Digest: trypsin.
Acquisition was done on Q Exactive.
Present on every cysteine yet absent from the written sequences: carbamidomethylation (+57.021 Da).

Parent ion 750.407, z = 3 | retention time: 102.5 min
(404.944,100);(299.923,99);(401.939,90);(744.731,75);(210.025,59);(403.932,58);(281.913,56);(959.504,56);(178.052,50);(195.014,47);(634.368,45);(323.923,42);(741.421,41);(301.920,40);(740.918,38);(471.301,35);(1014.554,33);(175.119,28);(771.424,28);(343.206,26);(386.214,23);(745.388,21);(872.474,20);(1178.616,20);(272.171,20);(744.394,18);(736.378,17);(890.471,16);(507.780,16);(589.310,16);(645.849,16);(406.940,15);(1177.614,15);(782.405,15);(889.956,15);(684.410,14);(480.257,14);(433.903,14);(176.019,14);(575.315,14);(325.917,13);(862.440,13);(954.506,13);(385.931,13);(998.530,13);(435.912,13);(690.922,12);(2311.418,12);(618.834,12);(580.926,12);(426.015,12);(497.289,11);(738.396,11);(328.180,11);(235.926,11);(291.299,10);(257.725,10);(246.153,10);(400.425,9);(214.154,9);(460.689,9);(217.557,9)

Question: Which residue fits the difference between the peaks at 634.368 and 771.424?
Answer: For a gap of 137.056, the match is histidine (H), with residue mass 137.059.

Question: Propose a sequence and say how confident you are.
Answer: KLSRADLTEYLSTHYKAPR
Conf.: confident

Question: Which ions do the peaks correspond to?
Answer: {"744.73": "parent-NH3³⁺", "959.50": "y8", "634.37": "y5", "471.30": "y4", "1014.55": "b9", "175.12": "y1", "771.42": "y6", "343.21": "y3", "386.21": "y6²⁺", "872.47": "y7", "1178.62": "b10 13C", "272.17": "y2", "744.39": "parent-H2O³⁺", "507.78": "b9²⁺", "589.31": "b10²⁺", "645.85": "b11²⁺", "1177.61": "b10", "889.96": "b15²⁺", "480.26": "y8²⁺"}